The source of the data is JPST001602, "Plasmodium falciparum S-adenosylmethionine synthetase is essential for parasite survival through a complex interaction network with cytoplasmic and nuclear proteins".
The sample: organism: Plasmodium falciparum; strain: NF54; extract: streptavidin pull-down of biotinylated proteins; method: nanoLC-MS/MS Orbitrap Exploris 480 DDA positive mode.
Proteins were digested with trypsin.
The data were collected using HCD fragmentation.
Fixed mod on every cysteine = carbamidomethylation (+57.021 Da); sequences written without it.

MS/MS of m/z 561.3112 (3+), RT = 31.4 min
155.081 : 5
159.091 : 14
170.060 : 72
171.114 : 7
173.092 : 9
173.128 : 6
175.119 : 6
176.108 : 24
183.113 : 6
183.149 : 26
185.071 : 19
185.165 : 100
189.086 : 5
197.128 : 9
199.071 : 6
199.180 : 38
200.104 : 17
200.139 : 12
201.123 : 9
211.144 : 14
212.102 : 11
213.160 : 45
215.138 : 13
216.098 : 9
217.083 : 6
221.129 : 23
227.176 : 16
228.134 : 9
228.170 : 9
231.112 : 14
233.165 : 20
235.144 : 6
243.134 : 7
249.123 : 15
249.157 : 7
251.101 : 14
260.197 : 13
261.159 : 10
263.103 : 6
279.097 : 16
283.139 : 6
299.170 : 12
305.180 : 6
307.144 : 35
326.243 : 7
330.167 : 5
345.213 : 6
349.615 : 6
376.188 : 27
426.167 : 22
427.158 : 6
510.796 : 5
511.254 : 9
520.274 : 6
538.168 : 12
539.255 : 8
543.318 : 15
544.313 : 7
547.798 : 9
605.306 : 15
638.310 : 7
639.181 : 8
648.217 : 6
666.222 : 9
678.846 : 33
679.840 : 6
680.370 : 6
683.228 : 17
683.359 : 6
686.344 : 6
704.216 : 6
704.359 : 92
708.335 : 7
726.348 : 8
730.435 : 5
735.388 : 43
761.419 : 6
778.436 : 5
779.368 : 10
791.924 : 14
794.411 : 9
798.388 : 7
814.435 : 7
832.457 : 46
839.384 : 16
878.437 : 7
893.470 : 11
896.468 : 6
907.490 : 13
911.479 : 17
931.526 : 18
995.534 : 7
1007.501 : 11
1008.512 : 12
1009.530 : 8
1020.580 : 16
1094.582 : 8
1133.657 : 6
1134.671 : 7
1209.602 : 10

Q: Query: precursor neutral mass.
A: The calculation (m/z − 1.00728) × 3 returns 1680.912 Da.

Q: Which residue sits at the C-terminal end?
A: K (lysine).

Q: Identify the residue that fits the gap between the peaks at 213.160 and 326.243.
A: The interval measures 113.083 and matches leucine or isoleucine (L/I), residue mass 113.084.

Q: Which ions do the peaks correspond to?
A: {"305.18": "y3", "520.27": "y5", "704.36": "y7", "832.46": "y8", "931.53": "y9", "1094.58": "y10", "547.80": "y10^2+", "1209.60": "y11", "605.31": "y11^2+", "678.85": "y12^2+", "735.39": "y13^2+", "791.92": "y14^2+", "213.16": "b2", "326.24": "b3", "686.34": "y7-H2O", "814.44": "y8-H2O", "680.37": "b12-H2O^2+", "185.17": "a2", "376.19": "internal LFD", "426.17": "internal FDY", "539.26": "internal LFDY"}

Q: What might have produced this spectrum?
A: VLLFDYVKPSSQGTK
ID confidence: secure

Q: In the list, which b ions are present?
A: b2 and b3.

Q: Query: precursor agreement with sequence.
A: Theoretical m/z 561.3102; mass error +1.8 ppm.

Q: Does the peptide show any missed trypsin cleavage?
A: No, none.

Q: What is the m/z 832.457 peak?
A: m/z 832.457 = y8; the last 8 residues (KPSSQGTK), charge 1+.